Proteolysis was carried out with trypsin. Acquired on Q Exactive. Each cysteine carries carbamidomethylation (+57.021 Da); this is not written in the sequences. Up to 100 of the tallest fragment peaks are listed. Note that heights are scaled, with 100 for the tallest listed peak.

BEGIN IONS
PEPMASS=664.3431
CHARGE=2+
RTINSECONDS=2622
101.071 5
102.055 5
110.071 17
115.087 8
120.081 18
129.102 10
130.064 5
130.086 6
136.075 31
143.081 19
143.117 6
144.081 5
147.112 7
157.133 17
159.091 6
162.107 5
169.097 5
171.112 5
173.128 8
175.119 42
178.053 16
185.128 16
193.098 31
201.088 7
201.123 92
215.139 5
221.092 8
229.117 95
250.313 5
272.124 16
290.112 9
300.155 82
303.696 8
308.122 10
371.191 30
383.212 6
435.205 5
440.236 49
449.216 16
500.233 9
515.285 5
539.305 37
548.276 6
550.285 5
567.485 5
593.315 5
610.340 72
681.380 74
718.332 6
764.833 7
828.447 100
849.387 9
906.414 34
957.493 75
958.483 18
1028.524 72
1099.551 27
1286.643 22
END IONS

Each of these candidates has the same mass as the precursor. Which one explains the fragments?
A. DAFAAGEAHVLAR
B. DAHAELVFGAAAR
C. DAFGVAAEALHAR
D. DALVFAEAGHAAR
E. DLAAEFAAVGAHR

E

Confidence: 99%
Annotation: E immonium at 102.055, H immonium at 110.071, int AA-28 at 115.087, F immonium at 120.081, int AA at 143.081, int AV-28 at 143.117, int LA-28 at 157.133, int AV at 171.112, y1 at 175.119, int LA at 185.128, int AE at 201.088, a2 at 201.123, b2 at 229.117, int AAE at 272.124, b3 at 300.155, b4 at 371.191, y3 at 383.212, y4 at 440.236, b5 at 500.233, y5 at 539.305, y11^2 at 550.285, y6-17 at 593.315, y6 at 610.340, y7 at 681.380, b7 at 718.332, y8 at 828.447, y9 at 957.493, y10 at 1028.524, y11 at 1099.551